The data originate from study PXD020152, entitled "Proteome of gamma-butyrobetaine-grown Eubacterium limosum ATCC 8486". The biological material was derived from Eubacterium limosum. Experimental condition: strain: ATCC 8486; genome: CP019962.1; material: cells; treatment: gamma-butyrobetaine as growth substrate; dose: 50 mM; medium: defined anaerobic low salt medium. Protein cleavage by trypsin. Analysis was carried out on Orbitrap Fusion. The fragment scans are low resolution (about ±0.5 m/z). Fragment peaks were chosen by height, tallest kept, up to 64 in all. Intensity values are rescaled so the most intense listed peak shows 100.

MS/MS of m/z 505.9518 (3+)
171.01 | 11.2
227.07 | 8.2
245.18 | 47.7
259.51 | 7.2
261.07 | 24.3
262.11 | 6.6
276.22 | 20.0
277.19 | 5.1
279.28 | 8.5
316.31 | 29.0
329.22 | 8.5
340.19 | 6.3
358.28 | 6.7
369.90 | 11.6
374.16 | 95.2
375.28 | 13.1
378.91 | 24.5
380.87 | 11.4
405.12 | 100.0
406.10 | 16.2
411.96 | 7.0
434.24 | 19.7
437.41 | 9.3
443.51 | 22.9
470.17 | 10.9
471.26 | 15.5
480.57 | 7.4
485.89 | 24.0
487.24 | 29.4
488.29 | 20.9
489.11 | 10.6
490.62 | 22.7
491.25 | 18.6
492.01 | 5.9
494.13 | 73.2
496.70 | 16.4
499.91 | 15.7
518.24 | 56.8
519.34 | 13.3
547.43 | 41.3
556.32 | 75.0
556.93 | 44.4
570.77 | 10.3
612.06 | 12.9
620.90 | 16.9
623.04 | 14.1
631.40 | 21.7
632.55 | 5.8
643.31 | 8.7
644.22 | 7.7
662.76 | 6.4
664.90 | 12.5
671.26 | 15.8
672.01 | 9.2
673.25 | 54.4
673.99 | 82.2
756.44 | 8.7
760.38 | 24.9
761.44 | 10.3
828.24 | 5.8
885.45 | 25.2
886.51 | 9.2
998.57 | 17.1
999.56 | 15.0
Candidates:
- GITGSNLLEILETR [99%]
Error: +2.1 ppm | Intensity explained: 56% | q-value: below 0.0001 | From protein: Small ribosomal subunit protein uS4 (rpsD, A0AAC9QTD9) | Residues: 87-100 | Neutral mass: 1514.834 Da | Residues whose order the peaks leave open: G1-I2, S5-N6
Assigned peaks:
171.01  b2
259.51  y4^2+
276.22  y2
316.31  y5^2+
329.22  b4
369.90  b8-18^2+
378.91  b8^2+
380.87  y6^2+
405.12  y3
406.10  y3 13C
434.24  b9-18^2+
437.41  y7^2+
443.51  b9^2+
494.13  y8^2+
518.24  y4
519.34  y4 13C
547.43  b11-18^2+
556.32  b11^2+
612.06  b12-18^2+
620.90  b12^2+
623.04  y11^2+
631.40  y5
632.55  y5 13C
643.31  b7
671.26  b13^2+
673.25  y12^2+
756.44  b8
760.38  y6
761.44  y6 13C
885.45  b9
886.51  b9 13C
998.57  b10